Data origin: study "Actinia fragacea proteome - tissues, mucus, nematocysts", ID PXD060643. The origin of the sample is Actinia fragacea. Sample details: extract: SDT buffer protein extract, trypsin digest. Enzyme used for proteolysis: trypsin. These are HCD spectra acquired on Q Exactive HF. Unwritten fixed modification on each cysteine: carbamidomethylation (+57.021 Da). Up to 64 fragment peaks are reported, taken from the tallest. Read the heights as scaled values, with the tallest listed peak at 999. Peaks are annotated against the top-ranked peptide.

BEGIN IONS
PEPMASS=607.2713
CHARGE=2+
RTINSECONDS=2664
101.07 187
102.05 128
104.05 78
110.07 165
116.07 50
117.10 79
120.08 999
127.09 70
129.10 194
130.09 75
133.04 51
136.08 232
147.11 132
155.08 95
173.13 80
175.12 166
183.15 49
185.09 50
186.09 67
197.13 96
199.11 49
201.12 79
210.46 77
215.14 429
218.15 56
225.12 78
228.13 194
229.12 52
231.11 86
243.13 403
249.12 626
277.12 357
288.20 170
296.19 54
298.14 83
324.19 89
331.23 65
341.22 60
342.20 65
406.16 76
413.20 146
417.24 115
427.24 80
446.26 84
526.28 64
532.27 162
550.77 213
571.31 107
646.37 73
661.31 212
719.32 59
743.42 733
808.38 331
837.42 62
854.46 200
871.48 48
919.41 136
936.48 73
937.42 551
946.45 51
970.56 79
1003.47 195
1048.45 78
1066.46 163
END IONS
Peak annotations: y1 +R 175.12 | y2 +L 288.20 | y3 +E 417.24 | y4 +D 532.27 | y5 +E 661.31 | y6 +F 808.38 | y7 +E 937.42 | y8 +E 1066.46 | b2 +FE 277.12 | b3 +E 406.16 | y7-H2O 919.41 | y8-H2O 1048.45 | a2 249.12 | int. EL-CO 215.14 | int. EL-H2O 225.12 | int. EL 243.13 | immonium E 102.05 | immonium F 120.08
Candidates:
1. FEEFEDELR | 0.99
Modified residues: none
Formula: C54H76N12O20
Backbone bonds with an ion: 8 of 8
Protein: Vesicle transport through interaction with t-SNAREs homolog 1B-like (LOC116302722, A0A6P8IM80)
Observed mass: 1212.528 Da
Order taken from the database: none